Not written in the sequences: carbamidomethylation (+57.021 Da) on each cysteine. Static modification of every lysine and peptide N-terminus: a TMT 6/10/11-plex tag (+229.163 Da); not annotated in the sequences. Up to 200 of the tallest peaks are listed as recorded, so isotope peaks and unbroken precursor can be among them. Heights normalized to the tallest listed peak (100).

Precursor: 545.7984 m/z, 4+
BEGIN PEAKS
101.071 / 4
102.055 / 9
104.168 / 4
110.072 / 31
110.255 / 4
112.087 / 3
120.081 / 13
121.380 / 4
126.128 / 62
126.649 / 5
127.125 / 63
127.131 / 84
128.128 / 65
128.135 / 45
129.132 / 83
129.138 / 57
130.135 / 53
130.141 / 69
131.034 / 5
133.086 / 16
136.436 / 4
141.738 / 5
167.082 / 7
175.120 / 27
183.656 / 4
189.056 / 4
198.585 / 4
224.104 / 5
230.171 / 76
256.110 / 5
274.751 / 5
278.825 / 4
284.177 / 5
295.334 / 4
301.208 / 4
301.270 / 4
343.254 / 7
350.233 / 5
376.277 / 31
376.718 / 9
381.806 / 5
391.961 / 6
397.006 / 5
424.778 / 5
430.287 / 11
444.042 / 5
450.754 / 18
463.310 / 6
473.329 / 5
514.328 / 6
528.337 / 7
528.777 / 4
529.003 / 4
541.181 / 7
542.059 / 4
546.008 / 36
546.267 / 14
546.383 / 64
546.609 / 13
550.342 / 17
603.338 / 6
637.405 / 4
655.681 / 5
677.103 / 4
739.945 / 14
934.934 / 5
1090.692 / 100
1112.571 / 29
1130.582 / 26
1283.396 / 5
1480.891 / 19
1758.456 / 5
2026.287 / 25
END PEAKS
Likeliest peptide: SIHANFSSGVGTTAASSK
P(correct): 90%
Calculated mass: 2179.1639 Da; Backbone bonds with an ion: 7 of 17; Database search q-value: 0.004; Species: Homo sapiens; Observed mass: 2179.164 Da; Order not fixed by the main ion series: S1-I2, A4-N5, F6-G9, V10-A15
Fragment matches:
ion	m/z
y_1	376.277
y_2	463.310
y_3	550.342
b_2	430.287
b_3^2	284.177
b_5^2	376.718
b_9	1130.582
b_9-18	1112.571
imm(H)	110.072
imm(F)	120.081
whole tag	230.171
tag reporter	126.128
tag reporter	127.125
tag reporter	127.131
tag reporter	128.128
tag reporter	128.135
tag reporter	129.132
tag reporter	129.138
tag reporter	130.135
tag reporter	130.141

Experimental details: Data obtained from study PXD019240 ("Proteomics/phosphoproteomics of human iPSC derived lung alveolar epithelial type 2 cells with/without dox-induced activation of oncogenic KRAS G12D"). The sample is from Homo sapiens. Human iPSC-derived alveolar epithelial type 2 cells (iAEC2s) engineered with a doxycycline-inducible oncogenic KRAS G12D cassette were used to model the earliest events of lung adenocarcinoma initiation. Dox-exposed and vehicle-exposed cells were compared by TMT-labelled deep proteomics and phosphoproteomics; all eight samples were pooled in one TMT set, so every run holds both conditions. Recorded for this sample: strain: iPSC line with NKX2-1 GFP and SFTPC tdTomato reporters; material: iPSC-derived alveolar epithelial type 2 cells; genotype: doxycycline-inducible KRAS G12D in AAVS1; extract: whole proteome; tmt mix: doxycycline vs vehicle. The proteins had been digested by trypsin. The experiment used Q Exactive HF-X as its mass spectrometer. Note that fragments of known charge are reported as if singly charged.